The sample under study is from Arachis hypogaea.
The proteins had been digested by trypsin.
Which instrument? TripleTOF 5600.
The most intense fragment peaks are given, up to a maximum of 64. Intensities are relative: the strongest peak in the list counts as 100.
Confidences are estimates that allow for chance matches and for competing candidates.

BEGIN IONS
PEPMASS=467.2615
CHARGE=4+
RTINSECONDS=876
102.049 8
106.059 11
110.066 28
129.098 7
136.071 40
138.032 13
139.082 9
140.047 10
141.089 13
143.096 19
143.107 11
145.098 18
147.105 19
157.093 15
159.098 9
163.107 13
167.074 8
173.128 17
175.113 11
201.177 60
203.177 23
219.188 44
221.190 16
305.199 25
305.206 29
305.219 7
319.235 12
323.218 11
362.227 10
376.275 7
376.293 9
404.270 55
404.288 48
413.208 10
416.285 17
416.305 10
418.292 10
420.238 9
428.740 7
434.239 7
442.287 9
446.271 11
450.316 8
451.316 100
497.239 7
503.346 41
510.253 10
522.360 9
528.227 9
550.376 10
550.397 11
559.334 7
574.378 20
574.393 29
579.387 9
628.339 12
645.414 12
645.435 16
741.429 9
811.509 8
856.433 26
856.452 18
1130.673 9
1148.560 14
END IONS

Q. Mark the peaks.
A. {"a1": 376.293, "b1": 404.288, "internal-PSID": 413.208, "y1": 451.316, "b2": 503.346, "y2": 522.360, "b3": 574.393, "y3": 579.387, "b4": 645.414, "b6-H2O": 811.509}

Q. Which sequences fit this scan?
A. [+304.2054]-VVAAPSIDDDGAK[+304.2054]
Confidence: 99%
Apparently also in the isolation window: [+304.2054]-HGEIDYEAVVK[+304.2054] (4+), giving b3 628.339, b4 741.429, b5 856.452, b7 1148.560